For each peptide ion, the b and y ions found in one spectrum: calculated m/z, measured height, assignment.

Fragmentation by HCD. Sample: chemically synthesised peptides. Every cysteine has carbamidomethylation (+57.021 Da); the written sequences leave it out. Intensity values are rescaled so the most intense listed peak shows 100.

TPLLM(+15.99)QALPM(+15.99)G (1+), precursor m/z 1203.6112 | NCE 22
320.127=2 [y3]  572.311=1 [b5]
632.307=2 [y6]  700.370=5 [b6]
771.407=13 [b7]  779.343=2 [y7]
884.491=100 [b8]  892.427=1 [y8]
981.544=1 [b9]  1128.579=3 [b10]

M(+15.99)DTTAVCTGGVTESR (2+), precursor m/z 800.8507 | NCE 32
175.119=5 [y1]  262.151=16 [y2]
263.070=35 [b2]  364.117=16 [b3]
391.194=3 [y3]  492.241=11 [y4]
536.202=7 [b5]  591.310=5 [y5]
635.271=7 [b6]  648.331=7 [y6]
705.353=18 [y7]  806.400=28 [y8]
966.431=100 [y9]  1065.499=58 [y10]
1136.536=42 [y11]  1237.584=34 [y12]
1338.632=10 [y13]  1453.659=5 [y14]

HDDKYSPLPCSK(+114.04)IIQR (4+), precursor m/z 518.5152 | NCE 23
175.119=19 [y1]  208.634=4 [y3(2+)]
248.611=3 [b4(2+)]  253.093=8 [b2]
265.176=7 [y4(2+)]  303.178=37 [y2]
330.143=9 [b5(2+)]  368.120=2 [b3]
373.659=28 [b6(2+)]  386.245=12 [y5(2+)]
416.262=98 [y3]  422.185=6 [b7(2+)]
429.761=6 [y6(2+)]  442.583=15 [y10(3+)]
471.594=7 [y11(3+)]  478.727=84 [b8(2+)]
496.215=11 [b4]  514.905=28 [b12(3+)]
527.254=15 [b9(2+)]  529.346=100 [y4]
552.600=35 [b13(3+)]  558.303=75 [y8(2+)]
590.294=11 [b14(3+)]  606.989=7 [y14(3+)]
607.269=26 [b10(2+)]  614.845=5 [y9(2+)]
632.981=10 [b15(3+)]  645.332=9 [y15(3+)]
650.785=19 [b11(2+)]  663.372=50 [y10(2+)]
706.888=15 [y11(2+)]  746.310=11 [b6]
771.484=5 [y5]  771.854=18 [b12(2+)]
828.396=10 [b13(2+)]  858.516=7 [y6]
956.447=8 [b8]  1115.599=5 [y8]

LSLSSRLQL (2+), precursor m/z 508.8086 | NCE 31
132.102=11 [y1]  201.123=28 [b2]
616.378=23 [y5]  703.410=100 [y6]
816.494=58 [y7]  885.515=7 [b8]
903.526=74 [y8]

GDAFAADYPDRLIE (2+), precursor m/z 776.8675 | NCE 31
148.060=8 [y1]  173.056=6 [b2]
244.093=67 [b3]  261.145=7 [y2]
391.161=18 [b4]  462.198=18 [b5]
530.330=18 [y4]  533.235=9 [b6]
590.257=4 [b11(2+)]  645.357=6 [y5]
648.262=5 [b7]  742.409=100 [y6]
811.326=4 [b8]  905.473=95 [y7]
1020.500=58 [y8]  1091.537=80 [y9]
1162.574=74 [y10]  1179.506=7 [b11]
1292.591=14 [b12]  1309.642=8 [y11]

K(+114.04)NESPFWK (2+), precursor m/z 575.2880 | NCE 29
147.113=99 [y1]  333.192=92 [y2]
357.188=23 [b2]  480.261=14 [y3]
486.231=25 [b3]  573.263=35 [b4]
577.313=94 [y4]  664.345=63 [y5]
670.315=10 [b5]  793.388=100 [y6]
817.384=66 [b6]  907.431=68 [y7]
1003.463=26 [b7]

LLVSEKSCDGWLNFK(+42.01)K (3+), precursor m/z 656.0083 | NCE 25
147.113=2 [y1]  227.175=43 [b2]
317.218=4 [y2]  326.244=5 [b3]
346.211=2 [y5(2+)]  439.250=1 [y6(2+)]
464.287=4 [y3]  578.330=14 [y4]
638.306=3 [b11(2+)]  691.414=14 [y5]
712.853=4 [y11(2+)]  777.375=5 [y12(2+)]
820.891=43 [y13(2+)]  870.425=100 [y14(2+)]
877.493=2 [y6]  926.967=11 [y15(2+)]
934.515=5 [y7]  1089.525=3 [b10]
1209.572=1 [y9]  1275.604=2 [b11]
1296.604=2 [y10]

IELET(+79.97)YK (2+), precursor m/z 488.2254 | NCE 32
147.113=19 [y1]  243.134=100 [b2]
310.176=47 [y2]  356.218=2 [b3]
367.162=2 [y5(2+)]  491.190=6 [y3]
620.233=9 [y4]  733.317=73 [y5]
862.359=32 [y6]

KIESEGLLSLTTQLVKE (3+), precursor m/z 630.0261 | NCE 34
148.060=100 [y1]  242.186=5 [b2]
276.155=83 [y2]  322.666=3 [b6(2+)]
371.229=9 [b3]  375.224=21 [y3]
379.208=4 [b7(2+)]  435.750=4 [b8(2+)]
458.261=4 [b4]  466.277=3 [y8(2+)]
479.266=11 [b9(2+)]  488.308=12 [y4]
586.332=8 [b11(2+)]  587.304=9 [b5]
616.366=12 [y5]  644.325=40 [b6]
700.885=4 [b13(2+)]  717.414=28 [y6]
757.409=99 [b7]  759.425=5 [y14(2+)]
818.462=53 [y7]  870.493=31 [b8]
880.488=6 [y16(2+)]  931.546=15 [y8]
957.525=21 [b9]  1018.578=21 [y9]
1070.609=11 [b10]  1131.662=4 [y10]
1171.657=4 [b11]  1400.763=4 [b13]